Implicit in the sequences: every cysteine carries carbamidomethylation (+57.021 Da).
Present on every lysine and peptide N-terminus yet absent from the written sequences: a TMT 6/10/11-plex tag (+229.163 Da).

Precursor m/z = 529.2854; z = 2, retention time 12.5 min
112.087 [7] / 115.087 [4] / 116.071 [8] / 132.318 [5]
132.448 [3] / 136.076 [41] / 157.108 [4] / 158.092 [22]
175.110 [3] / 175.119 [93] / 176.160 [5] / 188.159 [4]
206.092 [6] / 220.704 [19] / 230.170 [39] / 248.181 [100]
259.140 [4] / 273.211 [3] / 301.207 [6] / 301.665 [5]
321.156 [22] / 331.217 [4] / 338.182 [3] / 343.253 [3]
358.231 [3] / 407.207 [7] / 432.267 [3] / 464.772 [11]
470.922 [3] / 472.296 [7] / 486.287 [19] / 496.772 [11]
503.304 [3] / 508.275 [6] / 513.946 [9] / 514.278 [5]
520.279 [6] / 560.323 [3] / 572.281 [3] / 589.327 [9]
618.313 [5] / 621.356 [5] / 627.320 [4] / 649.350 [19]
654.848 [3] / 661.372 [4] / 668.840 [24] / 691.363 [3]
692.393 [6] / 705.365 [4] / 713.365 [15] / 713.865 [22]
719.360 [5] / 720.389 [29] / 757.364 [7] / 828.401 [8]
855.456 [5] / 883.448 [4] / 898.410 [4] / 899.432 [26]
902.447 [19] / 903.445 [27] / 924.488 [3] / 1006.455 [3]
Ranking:
- AGQYAYR - 0.99
Precursor mass error: +0.7 ppm; Share of listed intensity explained: 45%; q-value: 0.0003; Source protein: Large ribosomal subunit protein bL20 (rplT, A0A6P1ZNS1); Position in protein: 41-47; Organism: Oceanidesulfovibrio marinus; Stretches of unproven order: none
Fragment annotation: y1 = 175.119 | Imm-Y = 136.076 | cleaved tag = 230.170 | b5 = 720.389 | y1-NH3 = 158.092 | y2-NH3 = 321.156 | b3 = 486.287 | b4 = 649.350 | y6 = 757.364 | Imm-R-NH3 = 112.087 | prec-H2O²⁺ = 520.279 | b1 = 301.207 | a5 = 692.393 | a4 = 621.356 | a6 = 855.456 | b6 = 883.448 | y1-H2O = 157.108 | y2 = 338.182 | y4 = 572.281 | a1 = 273.211 | b2 = 358.231

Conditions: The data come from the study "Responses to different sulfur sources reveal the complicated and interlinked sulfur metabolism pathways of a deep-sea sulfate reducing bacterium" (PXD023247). Sampled organism(s): Oceanidesulfovibrio marinus. Experimental condition: run type: fraction series; strain: CS1; material: cells. Digest: trypsin. Recorded with HCD fragmentation (instrument: Q Exactive Plus).